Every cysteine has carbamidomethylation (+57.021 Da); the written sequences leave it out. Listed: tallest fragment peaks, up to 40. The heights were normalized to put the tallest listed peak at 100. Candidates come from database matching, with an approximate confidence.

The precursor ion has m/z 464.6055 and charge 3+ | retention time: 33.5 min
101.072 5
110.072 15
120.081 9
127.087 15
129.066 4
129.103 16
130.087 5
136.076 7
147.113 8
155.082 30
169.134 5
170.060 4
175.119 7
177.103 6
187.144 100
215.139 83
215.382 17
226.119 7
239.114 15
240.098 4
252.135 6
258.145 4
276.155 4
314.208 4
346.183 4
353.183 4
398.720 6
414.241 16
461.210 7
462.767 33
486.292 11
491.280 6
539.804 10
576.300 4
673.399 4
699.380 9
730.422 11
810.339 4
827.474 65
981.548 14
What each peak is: 147.113: y1 +K, 673.399: y6, 730.422: y7 +G, 827.474: y8 +P, 414.241: y8^2, 462.767: y9^2 +P, 981.548: y10 +G, 491.280: y10^2, 539.804: y11^2 +P, 215.139: b2 +TL, 314.208: b3 +V, 129.103: y1-H2O, 130.087: y1-NH3, 187.144: a2, 127.087: internal PG-CO, 155.082: internal PG, 252.135: internal PGP
Assignment: TLVPGPPGSSRPVK - confident, 99%
Mods: none | Precursor error: +1.0 ppm | Matched intensity: 73% | Cleavages seen: 8 of 13 | From protein: Peptidyl-prolyl cis-trans isomerase FKBP8 (FKBP8, Q14318) | Position in protein: 106-119 | Species: Homo sapiens | Observed mass: 1390.795 Da

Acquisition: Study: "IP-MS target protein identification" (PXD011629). Experimental condition: material: SDS-PAGE gel band of immunoprecipitate; treatment: immunoprecipitation with monoclonal antibody; extract: antibody pull-down, in-gel digest. Peptides were produced with trypsin as the protease. Precursors were fragmented using HCD.